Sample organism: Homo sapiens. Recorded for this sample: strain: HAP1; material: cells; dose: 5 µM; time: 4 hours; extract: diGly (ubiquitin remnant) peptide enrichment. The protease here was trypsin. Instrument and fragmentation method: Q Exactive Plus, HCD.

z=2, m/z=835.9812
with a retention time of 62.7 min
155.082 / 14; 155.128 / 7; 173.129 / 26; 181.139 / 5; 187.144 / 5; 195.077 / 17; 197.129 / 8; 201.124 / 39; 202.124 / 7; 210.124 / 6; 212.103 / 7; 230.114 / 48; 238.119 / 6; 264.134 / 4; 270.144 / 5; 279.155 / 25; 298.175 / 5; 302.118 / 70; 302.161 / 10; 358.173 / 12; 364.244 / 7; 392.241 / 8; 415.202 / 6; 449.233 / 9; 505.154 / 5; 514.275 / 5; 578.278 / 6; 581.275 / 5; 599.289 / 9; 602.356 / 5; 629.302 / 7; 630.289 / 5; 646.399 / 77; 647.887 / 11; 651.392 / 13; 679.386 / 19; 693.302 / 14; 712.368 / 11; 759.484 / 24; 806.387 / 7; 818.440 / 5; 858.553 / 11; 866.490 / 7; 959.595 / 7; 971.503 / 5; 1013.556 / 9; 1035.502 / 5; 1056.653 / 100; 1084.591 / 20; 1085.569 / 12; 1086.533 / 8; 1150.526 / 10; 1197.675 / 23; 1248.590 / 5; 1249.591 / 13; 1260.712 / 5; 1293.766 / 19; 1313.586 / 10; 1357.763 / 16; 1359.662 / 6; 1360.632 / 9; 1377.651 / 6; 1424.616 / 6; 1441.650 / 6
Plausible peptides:
1. TVIPGM(ox)PTVIPPGLTR(+6)	0.99
Mods: oxidation on M6 and a heavy SILAC label on R16; Chemical formula: C69[13C]6H129N19O21S; Calculated monoisotopic mass: 1669.9532 Da; Precursor error: -3.2 ppm; Matched intensity: 50%; Cleavages seen: 9 of 15; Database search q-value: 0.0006; From protein: Splicing factor 1 (SF1, Q15637); Location: 31-46; Species: Homo sapiens; Measured neutral mass: 1669.948 Da; Order not shown by the fragments: T1-V2, G5-M6, P11-T15
Fragment assignments:
173.129,a2
181.139,y1
201.124,b2
298.175,int. PTV
302.118,int. PGM(ox)
415.202,int. IPGM(ox)
599.289,int. PGM(ox)PTV
646.399,y6
679.386,y13 2+
712.368,b7
759.484,y7
858.553,y8
959.595,y9
1056.653,y10
1260.712,y12
1293.766,y13-CH4SO
1357.763,y13